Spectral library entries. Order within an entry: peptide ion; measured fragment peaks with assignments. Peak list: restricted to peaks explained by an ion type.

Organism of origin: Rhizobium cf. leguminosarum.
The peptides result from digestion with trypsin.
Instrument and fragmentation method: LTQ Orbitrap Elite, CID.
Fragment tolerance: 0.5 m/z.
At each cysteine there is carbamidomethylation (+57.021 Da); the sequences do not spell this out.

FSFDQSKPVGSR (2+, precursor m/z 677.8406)
207.0(3) (a2)
319.0(11) (y3)
364.0(5) (b3-H2O)
429.7(8) (y8 2+)
487.3(15) (y9 2+)
497.1(17) (b4)
515.2(100) (y5)
516.2(23) (y5 iso1)
560.7(40) (y10 2+)
604.3(21) (y11 2+)
607.2(5) (b5-H2O)
625.2(6) (b5)
643.3(19) (y6)
644.3(6) (y6 iso1)
669.2(33) (p-H2O 2+)
694.2(4) (b6-H2O)
712.3(9) (b6)
730.3(38) (y7)
731.4(10) (y7 iso1)
822.3(4) (b7-H2O)
840.4(12) (b7)
858.4(32) (y8)
859.4(7) (y8 iso1)
973.5(14) (y9)
974.4(7) (y9 iso1)
1036.4(5) (b9)
1120.5(8) (y10)
Confidence: near certain

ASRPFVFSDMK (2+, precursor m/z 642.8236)
278.0(30) (y2)
607.7(14) (y10 2+)
610.1(7) (y5-NH3)
627.2(12) (y5)
628.3(5) (y5 iso1)
633.8(95) (p-H2O 2+)
805.4(7) (b7)
970.4(16) (y8)
971.5(9) (y8 iso1)
1007.5(100) (b9)
1008.5(49) (b9 iso1)
1138.6(22) (b10)
1139.5(14) (b10 iso1)
Confidence: near certain

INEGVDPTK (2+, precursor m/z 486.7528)
210.9(8) (b2-NH3)
227.9(35) (b2)
327.0(3) (y3-H2O)
340.0(7) (b3-NH3)
345.0(45) (y3)
357.0(27) (b3)
358.0(2) (b3 iso1)
397.0(12) (b4-NH3)
397.9(4) (b4-NH3 iso1)
414.0(2) (b4)
430.1(9) (y8 2+)
460.0(50) (y4)
461.0(12) (y4 iso1)
477.5(34) (p-H2O 2+)
496.1(11) (b5-NH3)
497.1(3) (b5-NH3 iso1)
513.1(11) (b5)
514.1(2) (b5 iso1)
559.2(12) (y5)
560.2(3) (y5 iso1)
611.1(6) (b6-NH3)
616.2(59) (y6)
617.2(20) (y6 iso1)
628.2(30) (b6)
629.0(7) (b6 iso1)
727.2(4) (y7-H2O)
745.2(100) (y7)
746.2(32) (y7 iso1)
809.2(5) (b8-NH3)
826.3(2) (b8)
842.2(4) (y8-NH3)
859.2(30) (y8)
860.2(12) (y8 iso1)
Confidence: near certain

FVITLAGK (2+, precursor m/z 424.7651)
218.9(47) (a2)
247.0(38) (b2)
301.5(3) (y6 2+)
360.1(5) (b3)
388.0(4) (y4)
415.6(4) (p-H2O 2+)
461.1(3) (b4)
489.2(13) (y5)
602.2(100) (y6)
603.2(29) (y6 iso1)
701.2(2) (y7)
702.3(1) (b7)
Confidence: near certain